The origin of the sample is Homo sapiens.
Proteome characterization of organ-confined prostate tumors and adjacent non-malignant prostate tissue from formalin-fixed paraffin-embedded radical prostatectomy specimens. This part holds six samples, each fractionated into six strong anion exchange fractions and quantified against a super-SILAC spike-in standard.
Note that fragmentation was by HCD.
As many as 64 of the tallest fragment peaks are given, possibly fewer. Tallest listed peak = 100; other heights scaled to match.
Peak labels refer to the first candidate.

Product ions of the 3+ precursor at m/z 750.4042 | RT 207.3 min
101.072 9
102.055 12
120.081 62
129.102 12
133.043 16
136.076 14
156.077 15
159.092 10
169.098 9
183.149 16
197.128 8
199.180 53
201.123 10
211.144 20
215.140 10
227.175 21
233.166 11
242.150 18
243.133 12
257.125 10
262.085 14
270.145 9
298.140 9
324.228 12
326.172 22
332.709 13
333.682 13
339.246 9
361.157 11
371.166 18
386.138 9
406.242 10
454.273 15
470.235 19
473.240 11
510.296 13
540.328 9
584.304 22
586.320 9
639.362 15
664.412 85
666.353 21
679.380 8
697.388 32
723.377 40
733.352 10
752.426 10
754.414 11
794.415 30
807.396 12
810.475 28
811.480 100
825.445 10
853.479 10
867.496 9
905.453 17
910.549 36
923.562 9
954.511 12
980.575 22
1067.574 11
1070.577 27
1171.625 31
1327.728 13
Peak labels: 156.077 y1 +H, 257.125 y2 +T, 371.166 y3 +N, 470.235 y4 +V, 666.353 y6 +PV, 333.682 y6++, 723.377 y7 +G, 794.415 y8 +A, 825.445 b7, 1067.574 b9 +EL, 1327.728 b11 +FL, 905.453 y9-NH3, 169.098 b2-H2O, 298.140 b3-H2O, 324.228 internal-PLL, 101.072 imm Q, 102.055 imm E, 120.081 imm F, 159.092 imm W
Best match: VSEPLLWELFLQAGPVVNTH (prob. 99%)
PTMs: none
Calculated monoisotopic mass: 2248.1892 Da
Matched intensity: 28%
Cleavages seen: 10 of 19
Protein match: Splicing factor 3B subunit 4 (SF3B4, Q15427)
Location: 24-43
Species: Homo sapiens